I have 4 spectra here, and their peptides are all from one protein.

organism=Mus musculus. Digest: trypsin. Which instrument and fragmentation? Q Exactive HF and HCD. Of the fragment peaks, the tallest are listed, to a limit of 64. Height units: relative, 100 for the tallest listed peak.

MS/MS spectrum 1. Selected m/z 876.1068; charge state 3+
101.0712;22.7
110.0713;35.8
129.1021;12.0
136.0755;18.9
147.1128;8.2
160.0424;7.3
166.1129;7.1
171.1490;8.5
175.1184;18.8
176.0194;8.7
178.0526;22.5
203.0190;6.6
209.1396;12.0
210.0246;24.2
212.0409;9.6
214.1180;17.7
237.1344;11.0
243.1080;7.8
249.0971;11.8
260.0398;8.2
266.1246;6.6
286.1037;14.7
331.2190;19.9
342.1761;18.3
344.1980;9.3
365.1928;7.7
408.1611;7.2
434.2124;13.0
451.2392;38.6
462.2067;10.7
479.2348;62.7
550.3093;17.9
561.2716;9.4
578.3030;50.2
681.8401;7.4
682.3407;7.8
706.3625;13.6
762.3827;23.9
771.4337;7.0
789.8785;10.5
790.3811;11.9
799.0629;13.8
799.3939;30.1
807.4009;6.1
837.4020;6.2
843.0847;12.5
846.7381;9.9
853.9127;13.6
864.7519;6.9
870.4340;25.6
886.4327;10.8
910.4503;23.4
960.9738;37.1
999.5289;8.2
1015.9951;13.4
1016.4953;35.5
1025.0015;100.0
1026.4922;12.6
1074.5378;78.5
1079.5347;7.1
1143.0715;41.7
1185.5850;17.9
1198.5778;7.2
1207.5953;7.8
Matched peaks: 175.12 = y1 +R, 331.22 = y2 +R, 166.11 = y2++, 344.20 = y5++ +NLE, 681.84 = y11++, 789.88 = y13++ +SE, 853.91 = y14++ +Q, 910.45 = y15++ +L, 960.97 = y16++ +T, 1025.00 = y17++ +Q, 1074.54 = y18++ +V, 1143.07 = y19++ +H, 762.38 = y19+++, 843.08 = y21+++ +NQ, 214.12 = b2 +VN, 342.18 = b3 +Q, 479.23 = b4 +H, 578.30 = b5 +V, 706.36 = b6 +Q, 807.40 = b7 +T, 886.43 = y7-NH3, 1016.00 = y17-H2O++, 1016.50 = y17-NH3++, 1198.58 = y20-NH3++, 462.21 = b4-NH3, 561.27 = b5-NH3, 790.38 = b7-NH3, 451.24 = a4, 550.31 = a5, 870.43 = precursor-NH3+++, 209.14 = internal HV-CO, 237.13 = internal HV, 243.11 = internal NQ, 266.12 = internal QH, 365.19 = internal QHV, 101.07 = immonium Q, 110.07 = immonium H, 682.34 = y11++ M+1
Best match: VNQHVQTLQSEC[+57.0215]SVLSENLERR
Confidence: 99%
Close rivals: none in contention

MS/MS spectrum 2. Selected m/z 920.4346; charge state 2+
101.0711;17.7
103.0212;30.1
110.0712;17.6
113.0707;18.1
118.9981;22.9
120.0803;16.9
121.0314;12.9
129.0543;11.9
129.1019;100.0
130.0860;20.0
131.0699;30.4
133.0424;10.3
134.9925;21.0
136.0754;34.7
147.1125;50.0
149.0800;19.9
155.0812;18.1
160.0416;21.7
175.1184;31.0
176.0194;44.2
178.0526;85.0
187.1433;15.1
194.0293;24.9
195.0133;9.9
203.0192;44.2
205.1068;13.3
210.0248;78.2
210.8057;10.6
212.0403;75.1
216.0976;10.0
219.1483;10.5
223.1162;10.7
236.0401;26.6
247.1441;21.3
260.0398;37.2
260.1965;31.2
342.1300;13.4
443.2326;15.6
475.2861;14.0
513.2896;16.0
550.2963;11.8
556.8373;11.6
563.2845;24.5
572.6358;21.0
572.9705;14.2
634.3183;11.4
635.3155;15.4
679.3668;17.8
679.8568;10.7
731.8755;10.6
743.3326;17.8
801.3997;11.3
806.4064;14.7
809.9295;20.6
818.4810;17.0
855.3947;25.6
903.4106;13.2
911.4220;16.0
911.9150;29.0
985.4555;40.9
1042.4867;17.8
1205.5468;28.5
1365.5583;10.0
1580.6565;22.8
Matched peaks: 147.11 = y1 +K, 260.20 = y2 +L, 475.29 = y4 +SQ, 635.32 = y5 +C[+57.0215], 855.39 = y7 +GY, 743.33 = b6, 985.46 = b8 +LE, 1042.49 = b9 +G, 1205.55 = b10 +Y, 1365.56 = b11 +C[+57.0215], 1580.66 = b13 +SQ, 129.10 = y1-H2O, 130.09 = y1-NH3, 911.42 = precursor-H2O++, 911.92 = precursor-NH3++, 101.07 = immonium Q, 133.04 = immonium C(cam), 136.08 = immonium Y
Best match: RQEAEELEGYC[+57.0215]SQLK
Confidence: 99%
Close rivals: none in contention

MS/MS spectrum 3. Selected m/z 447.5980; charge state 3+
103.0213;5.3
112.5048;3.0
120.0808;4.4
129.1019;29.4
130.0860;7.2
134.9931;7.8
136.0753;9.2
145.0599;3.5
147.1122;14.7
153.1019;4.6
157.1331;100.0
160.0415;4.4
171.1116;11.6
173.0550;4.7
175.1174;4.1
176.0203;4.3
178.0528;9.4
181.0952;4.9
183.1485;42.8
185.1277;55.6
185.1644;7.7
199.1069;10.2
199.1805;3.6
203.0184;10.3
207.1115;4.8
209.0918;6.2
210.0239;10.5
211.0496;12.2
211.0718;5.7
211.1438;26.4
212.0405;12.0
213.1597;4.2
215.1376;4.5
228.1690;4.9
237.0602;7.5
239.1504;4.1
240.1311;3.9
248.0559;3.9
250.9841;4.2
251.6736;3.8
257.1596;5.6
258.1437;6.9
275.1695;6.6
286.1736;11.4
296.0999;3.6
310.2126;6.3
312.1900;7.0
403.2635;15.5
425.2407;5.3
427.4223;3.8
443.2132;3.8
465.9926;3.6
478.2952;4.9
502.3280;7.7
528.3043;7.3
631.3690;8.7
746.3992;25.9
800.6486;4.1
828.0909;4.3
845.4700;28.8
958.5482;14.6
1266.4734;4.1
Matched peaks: 147.11 = y1 +K, 275.17 = y2 +Q, 403.26 = y3 +K, 502.33 = y4 +V, 251.67 = y4++, 631.37 = y5 +E, 746.40 = y6 +D, 845.47 = y7 +V, 958.55 = y8 +L, 528.30 = y9++ +P, 185.13 = b2 +AL, 286.17 = b3 +T, 129.10 = y1-H2O, 130.09 = y1-NH3, 257.16 = y2-H2O, 258.14 = y2-NH3, 478.30 = b5-H2O, 157.13 = a2, 171.11 = internal TP-CO, 181.10 = internal TP-H2O, 183.15 = internal PL-CO, 185.16 = internal LV-CO, 199.11 = internal TP, 211.14 = internal PL, 213.16 = internal LV, 215.14 = internal LT, 228.17 = internal VK, 310.21 = internal PLV, 312.19 = internal LTP, 443.21 = internal VDEV
Best match: ALTPLVDEVKQK
Confidence: 99%
Close rivals: none in contention

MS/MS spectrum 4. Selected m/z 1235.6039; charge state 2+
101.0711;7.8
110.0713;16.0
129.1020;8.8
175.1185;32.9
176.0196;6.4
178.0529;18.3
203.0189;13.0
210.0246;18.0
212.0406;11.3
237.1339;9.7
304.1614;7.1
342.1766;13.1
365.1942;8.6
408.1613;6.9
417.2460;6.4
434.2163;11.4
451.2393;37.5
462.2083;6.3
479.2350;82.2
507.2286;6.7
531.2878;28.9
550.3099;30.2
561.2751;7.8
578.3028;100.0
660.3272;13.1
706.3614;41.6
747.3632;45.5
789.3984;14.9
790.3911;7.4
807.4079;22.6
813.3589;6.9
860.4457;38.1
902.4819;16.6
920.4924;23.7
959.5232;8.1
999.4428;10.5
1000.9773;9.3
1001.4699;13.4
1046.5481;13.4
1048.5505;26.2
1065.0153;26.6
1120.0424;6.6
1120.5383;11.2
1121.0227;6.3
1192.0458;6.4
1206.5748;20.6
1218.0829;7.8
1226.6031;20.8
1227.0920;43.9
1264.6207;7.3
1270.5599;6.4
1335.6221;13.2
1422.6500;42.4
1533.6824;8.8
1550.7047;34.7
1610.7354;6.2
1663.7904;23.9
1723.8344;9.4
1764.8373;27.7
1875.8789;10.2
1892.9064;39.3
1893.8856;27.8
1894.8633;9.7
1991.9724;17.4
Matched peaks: 175.12 = y1 +R, 304.16 = y2 +E, 417.25 = y3 +L, 531.29 = y4 +N, 660.33 = y5 +E, 747.36 = y6 +S, 860.45 = y7 +L, 1046.55 = y9 +SV, 1206.57 = y10 +C[+57.0215], 1335.62 = y11 +E, 1422.65 = y12 +S, 1550.70 = y13 +Q, 1663.79 = y14 +L, 1764.84 = y15 +T, 1892.91 = y16 +Q, 1991.97 = y17 +V, 1065.02 = y18++ +H, 342.18 = b3 +VNQ, 479.24 = b4 +H, 578.30 = b5 +V, 706.36 = b6 +Q, 807.41 = b7 +T, 920.49 = b8 +L, 1048.55 = b9 +Q, 1264.62 = b11 +SE, 1723.83 = b15, 1533.68 = y13-NH3, 1875.88 = y16-NH3, 1120.04 = y19-H2O++, 1120.54 = y19-NH3++, 462.21 = b4-NH3, 561.28 = b5-NH3, 789.40 = b7-H2O, 902.48 = b8-H2O, 451.24 = a4, 550.31 = a5, 1226.60 = precursor-H2O++, 1227.09 = precursor-NH3++, 237.13 = internal HV, 365.19 = internal QHV, 101.07 = immonium Q, 110.07 = immonium H
Best match: VNQHVQTLQSEC[+57.0215]SVLSENLER
Confidence: 99%
Close rivals: none in contention

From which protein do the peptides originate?
Testis-specific serine kinase substrate (Tsks, O54887).

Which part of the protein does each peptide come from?
VNQHVQTLQSECSVLSENLER (155-175), VNQHVQTLQSECSVLSENLERR (155-176), RQEAEELEGYCSQLK (177-191), ALTPLVDEVKQK (464-475).

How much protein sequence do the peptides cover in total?
49 of the 585 residues, or 8%.